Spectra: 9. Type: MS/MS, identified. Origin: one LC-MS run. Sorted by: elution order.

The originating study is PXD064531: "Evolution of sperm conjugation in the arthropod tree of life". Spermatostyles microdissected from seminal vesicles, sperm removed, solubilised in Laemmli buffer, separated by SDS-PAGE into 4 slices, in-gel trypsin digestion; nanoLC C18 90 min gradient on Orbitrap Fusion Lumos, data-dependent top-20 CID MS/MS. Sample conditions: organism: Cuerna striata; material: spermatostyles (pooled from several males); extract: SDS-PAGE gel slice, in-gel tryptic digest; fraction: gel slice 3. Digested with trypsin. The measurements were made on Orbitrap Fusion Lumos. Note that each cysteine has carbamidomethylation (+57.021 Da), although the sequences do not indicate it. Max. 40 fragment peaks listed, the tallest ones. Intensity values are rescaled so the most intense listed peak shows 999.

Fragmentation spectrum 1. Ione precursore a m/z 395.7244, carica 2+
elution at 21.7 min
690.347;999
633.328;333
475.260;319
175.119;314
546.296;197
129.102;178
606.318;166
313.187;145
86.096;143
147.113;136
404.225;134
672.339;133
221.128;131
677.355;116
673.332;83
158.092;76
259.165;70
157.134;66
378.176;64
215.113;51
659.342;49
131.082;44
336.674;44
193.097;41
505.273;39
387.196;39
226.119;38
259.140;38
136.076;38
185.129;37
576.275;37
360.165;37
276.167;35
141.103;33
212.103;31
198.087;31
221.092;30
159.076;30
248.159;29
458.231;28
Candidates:
- IATTTQR: firm
Fragment matches:
690.347;999 [?]
633.328;333 [?]
475.260;319 [?]
175.119;314 [y1]
546.296;197 [?]
129.102;178 [?]
606.318;166 [y5]
313.187;145 [?]
86.096;143 [imm. L/I]
147.113;136 [?]
404.225;134 [y3]
672.339;133 [?]
221.128;131 [?]
677.355;116 [y6]
673.332;83 [?]
158.092;76 [y1-NH3]
259.165;70 [?]
157.134;66 [a2]
378.176;64 [?]
215.113;51 [?]
659.342;49 [y6-H2O]
131.082;44 [?]
336.674;44 [?]
193.097;41 [?]
505.273;39 [y4]
387.196;39 [y3-NH3]
226.119;38 [?]
259.140;38 [?]
136.076;38 [?]
185.129;37 [b2]
576.275;37 [?]
360.165;37 [?]
276.167;35 [?]
141.103;33 [?]
212.103;31 [?]
198.087;31 [?]
221.092;30 [?]
159.076;30 [?]
248.159;29 [?]
458.231;28 [?]

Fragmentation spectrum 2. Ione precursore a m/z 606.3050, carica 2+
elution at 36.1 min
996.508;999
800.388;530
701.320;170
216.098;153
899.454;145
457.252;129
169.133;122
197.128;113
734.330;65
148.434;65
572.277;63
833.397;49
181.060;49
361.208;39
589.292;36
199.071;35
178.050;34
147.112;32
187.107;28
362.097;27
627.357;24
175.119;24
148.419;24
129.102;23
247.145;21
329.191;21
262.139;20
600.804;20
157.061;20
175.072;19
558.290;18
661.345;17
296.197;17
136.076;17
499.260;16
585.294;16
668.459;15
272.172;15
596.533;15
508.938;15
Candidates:
- SQPVVEDQGPR: firm
Fragment matches:
996.508;999 [y9]
800.388;530 [y7]
701.320;170 [y6]
216.098;153 [b2]
899.454;145 [y8]
457.252;129 [y4]
169.133;122 [internal-PV-CO]
197.128;113 [internal-PV]
734.330;65 [?]
148.434;65 [?]
572.277;63 [y5]
833.397;49 [?]
181.060;49 [?]
361.208;39 [?]
589.292;36 [?]
199.071;35 [b2-NH3]
178.050;34 [?]
147.112;32 [?]
187.107;28 [?]
362.097;27 [?]
627.357;24 [?]
175.119;24 [y1]
148.419;24 [?]
129.102;23 [?]
247.145;21 [?]
329.191;21 [y3]
262.139;20 [?]
600.804;20 [?]
157.061;20 [?]
175.072;19 [?]
558.290;18 [?]
661.345;17 [?]
296.197;17 [internal-PVV]
136.076;17 [?]
499.260;16 [?]
585.294;16 [?]
668.459;15 [?]
272.172;15 [y2]
596.533;15 [?]
508.938;15 [?]

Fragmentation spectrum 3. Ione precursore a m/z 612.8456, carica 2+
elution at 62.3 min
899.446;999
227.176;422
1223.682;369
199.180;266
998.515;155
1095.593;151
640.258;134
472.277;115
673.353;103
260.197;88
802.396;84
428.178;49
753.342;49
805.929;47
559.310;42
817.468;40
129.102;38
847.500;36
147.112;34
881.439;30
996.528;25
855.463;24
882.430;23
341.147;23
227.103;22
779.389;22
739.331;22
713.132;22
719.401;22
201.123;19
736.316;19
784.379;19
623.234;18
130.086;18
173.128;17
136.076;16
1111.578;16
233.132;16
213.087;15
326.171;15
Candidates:
- ILVPENSPDIK: firm
Fragment matches:
899.446;999 [y8]
227.176;422 [b2]
1223.682;369 [?]
199.180;266 [a2]
998.515;155 [y9]
1095.593;151 [?]
640.258;134 [internal-PENSPD]
472.277;115 [y4]
673.353;103 [y6]
260.197;88 [y2]
802.396;84 [y7]
428.178;49 [internal-PENS]
753.342;49 [?]
805.929;47 [?]
559.310;42 [y5]
817.468;40 [?]
129.102;38 [y1-H2O]
847.500;36 [?]
147.112;34 [y1]
881.439;30 [y8-H2O]
996.528;25 [?]
855.463;24 [?]
882.430;23 [?]
341.147;23 [internal-PEN]
227.103;22 [internal-PE]
779.389;22 [?]
739.331;22 [?]
713.132;22 [?]
719.401;22 [?]
201.123;19 [?]
736.316;19 [?]
784.379;19 [y7-H2O]
623.234;18 [?]
130.086;18 [y1-NH3]
173.128;17 [?]
136.076;16 [?]
1111.578;16 [?]
233.132;16 [?]
213.087;15 [internal-PD]
326.171;15 [internal-VPE]

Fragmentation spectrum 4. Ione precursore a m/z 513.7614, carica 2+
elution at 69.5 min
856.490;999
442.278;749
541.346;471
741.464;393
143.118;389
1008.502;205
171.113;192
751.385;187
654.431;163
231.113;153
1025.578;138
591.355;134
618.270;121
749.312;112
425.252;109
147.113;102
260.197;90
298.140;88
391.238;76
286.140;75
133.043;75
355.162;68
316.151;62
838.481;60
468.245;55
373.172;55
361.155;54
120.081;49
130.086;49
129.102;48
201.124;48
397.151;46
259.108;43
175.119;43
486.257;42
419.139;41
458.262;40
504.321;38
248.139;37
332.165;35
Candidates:
- QFCSLMLK: firm
Fragment matches:
856.490;999 [?]
442.278;749 [?]
541.346;471 [?]
741.464;393 [?]
143.118;389 [?]
1008.502;205 [?]
171.113;192 [?]
751.385;187 [y6]
654.431;163 [?]
231.113;153 [?]
1025.578;138 [?]
591.355;134 [y5]
618.270;121 [b5-H2O]
749.312;112 [b6-H2O]
425.252;109 [?]
147.113;102 [y1]
260.197;90 [y2]
298.140;88 [?]
391.238;76 [y3]
286.140;75 [?]
133.043;75 [imm. C(cam)]
355.162;68 [?]
316.151;62 [?]
838.481;60 [?]
468.245;55 [?]
373.172;55 [?]
361.155;54 [?]
120.081;49 [imm. F]
130.086;49 [y1-NH3]
129.102;48 [y1-H2O]
201.124;48 [?]
397.151;46 [?]
259.108;43 [b2-NH3]
175.119;43 [?]
486.257;42 [?]
419.139;41 [b3-NH3]
458.262;40 [?]
504.321;38 [y4]
248.139;37 [a2]
332.165;35 [?]
Likely also present: AVDSLVPIGR (2+), giving 171.113 b2 | 175.119 y1 | 286.140 b3 | 373.172 b4 | 442.278 y4 | 486.257 b5 | 541.346 y5 | 654.431 y6 | 741.464 y7 | 856.490 y8

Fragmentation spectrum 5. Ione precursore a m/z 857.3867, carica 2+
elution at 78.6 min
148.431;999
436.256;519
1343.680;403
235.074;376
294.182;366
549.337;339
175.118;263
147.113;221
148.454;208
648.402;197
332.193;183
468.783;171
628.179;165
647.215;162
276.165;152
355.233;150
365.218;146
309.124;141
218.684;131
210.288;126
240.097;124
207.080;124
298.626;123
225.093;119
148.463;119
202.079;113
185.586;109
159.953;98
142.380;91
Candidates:
- M[+15.9949]SGQSDDDDVVIAAFK: good
Fragment matches:
148.431;999 [?]
436.256;519 [y4]
1343.680;403 [?]
235.074;376 [b2]
294.182;366 [y2]
549.337;339 [y5]
175.118;263 [?]
147.113;221 [y1]
148.454;208 [?]
648.402;197 [y6]
332.193;183 [?]
468.783;171 [?]
628.179;165 [?]
647.215;162 [?]
276.165;152 [?]
355.233;150 [internal-VIAA]
365.218;146 [y3]
309.124;141 [?]
218.684;131 [?]
210.288;126 [?]
240.097;124 [?]
207.080;124 [a2]
298.626;123 [?]
225.093;119 [?]
148.463;119 [?]
202.079;113 [?]
185.586;109 [?]
159.953;98 [?]
142.380;91 [?]

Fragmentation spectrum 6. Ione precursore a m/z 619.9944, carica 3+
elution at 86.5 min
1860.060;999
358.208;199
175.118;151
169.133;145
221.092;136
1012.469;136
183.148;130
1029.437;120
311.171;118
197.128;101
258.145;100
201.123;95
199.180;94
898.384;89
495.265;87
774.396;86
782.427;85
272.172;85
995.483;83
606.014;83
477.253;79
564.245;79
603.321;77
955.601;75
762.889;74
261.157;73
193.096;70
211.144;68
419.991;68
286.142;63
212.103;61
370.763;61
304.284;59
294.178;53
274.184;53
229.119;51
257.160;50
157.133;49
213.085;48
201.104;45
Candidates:
- YGLPVNFQAM[+15.9949]LLHPNK: good
Fragment matches:
1860.060;999 [?]
358.208;199 [y3]
175.118;151 [?]
169.133;145 [?]
221.092;136 [b2]
1012.469;136 [?]
183.148;130 [?]
1029.437;120 [?]
311.171;118 [?]
197.128;101 [?]
258.145;100 [?]
201.123;95 [?]
199.180;94 [?]
898.384;89 [?]
495.265;87 [y4]
774.396;86 [b7-NH3]
782.427;85 [?]
272.172;85 [?]
995.483;83 [?]
606.014;83 [?]
477.253;79 [y4-H2O]
564.245;79 [?]
603.321;77 [?]
955.601;75 [?]
762.889;74 [y13++]
261.157;73 [y2]
193.096;70 [a2]
211.144;68 [?]
419.991;68 [?]
286.142;63 [?]
212.103;61 [?]
370.763;61 [?]
304.284;59 [?]
294.178;53 [?]
274.184;53 [?]
229.119;51 [?]
257.160;50 [?]
157.133;49 [?]
213.085;48 [?]
201.104;45 [?]

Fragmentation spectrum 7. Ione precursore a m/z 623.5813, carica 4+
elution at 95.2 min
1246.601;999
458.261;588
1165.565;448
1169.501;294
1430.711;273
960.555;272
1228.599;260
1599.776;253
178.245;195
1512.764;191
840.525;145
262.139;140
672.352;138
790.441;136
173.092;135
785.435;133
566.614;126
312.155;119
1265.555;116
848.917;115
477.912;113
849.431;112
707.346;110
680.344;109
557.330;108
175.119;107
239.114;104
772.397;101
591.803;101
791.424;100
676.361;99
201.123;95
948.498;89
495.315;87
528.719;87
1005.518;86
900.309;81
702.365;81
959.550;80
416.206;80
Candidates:
- HTIDELM[+15.9949]RPHLAIYLDVPVDK: firm
Fragment matches:
1246.601;999 [b10]
458.261;588 [y4]
1165.565;448 [?]
1169.501;294 [?]
1430.711;273 [b12]
960.555;272 [?]
1228.599;260 [b10-H2O]
1599.776;253 [?]
178.245;195 [?]
1512.764;191 [?]
840.525;145 [?]
262.139;140 [y2]
672.352;138 [y6]
790.441;136 [?]
173.092;135 [?]
785.435;133 [y7]
566.614;126 [?]
312.155;119 [internal-DVP]
1265.555;116 [?]
848.917;115 [?]
477.912;113 [?]
849.431;112 [?]
707.346;110 [b12-NH3++]
680.344;109 [b11++]
557.330;108 [y5]
175.119;107 [?]
239.114;104 [b2]
772.397;101 [b13++]
591.803;101 [?]
791.424;100 [?]
676.361;99 [?]
201.123;95 [?]
948.498;89 [y8]
495.315;87 [?]
528.719;87 [?]
1005.518;86 [?]
900.309;81 [?]
702.365;81 [?]
959.550;80 [?]
416.206;80 [b10+++]

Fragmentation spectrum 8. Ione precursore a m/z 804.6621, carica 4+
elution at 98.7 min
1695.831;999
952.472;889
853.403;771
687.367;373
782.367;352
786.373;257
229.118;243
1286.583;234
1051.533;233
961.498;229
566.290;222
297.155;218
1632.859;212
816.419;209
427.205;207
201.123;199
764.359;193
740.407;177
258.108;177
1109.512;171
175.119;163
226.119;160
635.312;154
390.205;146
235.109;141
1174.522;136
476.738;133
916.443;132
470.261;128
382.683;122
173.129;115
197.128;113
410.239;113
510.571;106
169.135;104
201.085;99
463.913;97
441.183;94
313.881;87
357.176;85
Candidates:
- HSVELSEAVVGAEVLPQALLDM[+15.9949]SHPDQTVK: good
Fragment matches:
1695.831;999 [y15]
952.472;889 [b9]
853.403;771 [b8]
687.367;373 [y6]
782.367;352 [b7]
786.373;257 [?]
229.118;243 [internal-VE]
1286.583;234 [?]
1051.533;233 [b10]
961.498;229 [?]
566.290;222 [b5]
297.155;218 [internal-PQA]
1632.859;212 [?]
816.419;209 [?]
427.205;207 [b8++]
201.123;199 [internal-LS]
764.359;193 [b7-H2O]
740.407;177 [?]
258.108;177 [internal-GAE]
1109.512;171 [y10-CH4SO]
175.119;163 [?]
226.119;160 [internal-PQ]
635.312;154 [b6-H2O]
390.205;146 [?]
235.109;141 [?]
1174.522;136 [?]
476.738;133 [b9++]
916.443;132 [?]
470.261;128 [?]
382.683;122 [b7-H2O++]
173.129;115 [internal-LS-CO]
197.128;113 [?]
410.239;113 [internal-LPQA]
510.571;106 [?]
169.135;104 [?]
201.085;99 [internal-EA]
463.913;97 [?]
441.183;94 [?]
313.881;87 [?]
357.176;85 [internal-VGAE]

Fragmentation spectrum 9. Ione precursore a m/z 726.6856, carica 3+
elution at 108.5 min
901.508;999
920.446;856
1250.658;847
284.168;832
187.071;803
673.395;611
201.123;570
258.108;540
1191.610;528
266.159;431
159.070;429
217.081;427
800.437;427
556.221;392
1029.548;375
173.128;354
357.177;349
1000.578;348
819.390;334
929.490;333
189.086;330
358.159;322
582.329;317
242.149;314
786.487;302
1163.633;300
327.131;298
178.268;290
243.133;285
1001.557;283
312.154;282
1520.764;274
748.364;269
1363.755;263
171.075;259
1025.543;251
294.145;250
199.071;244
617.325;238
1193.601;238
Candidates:
- SEAYLEYVGFVTAMNQEVK: good
Fragment matches:
901.508;999 [?]
920.446;856 [y8]
1250.658;847 [?]
284.168;832 [?]
187.071;803 [?]
673.395;611 [?]
201.123;570 [?]
258.108;540 [?]
1191.610;528 [?]
266.159;431 [?]
159.070;429 [?]
217.081;427 [b2]
800.437;427 [?]
556.221;392 [?]
1029.548;375 [?]
173.128;354 [?]
357.177;349 [?]
1000.578;348 [?]
819.390;334 [y7]
929.490;333 [?]
189.086;330 [a2]
358.159;322 [?]
582.329;317 [?]
242.149;314 [?]
786.487;302 [?]
1163.633;300 [?]
327.131;298 [?]
178.268;290 [?]
243.133;285 [?]
1001.557;283 [?]
312.154;282 [?]
1520.764;274 [?]
748.364;269 [y6]
1363.755;263 [?]
171.075;259 [?]
1025.543;251 [?]
294.145;250 [?]
199.071;244 [b2-H2O]
617.325;238 [y5]
1193.601;238 [?]
Likely also present: DAASLTVAEQYVEAFHNLAK (3+), giving 187.071 b2 | 258.108 b3 | 582.329 y5 | 800.437 y7 | 1191.610 y10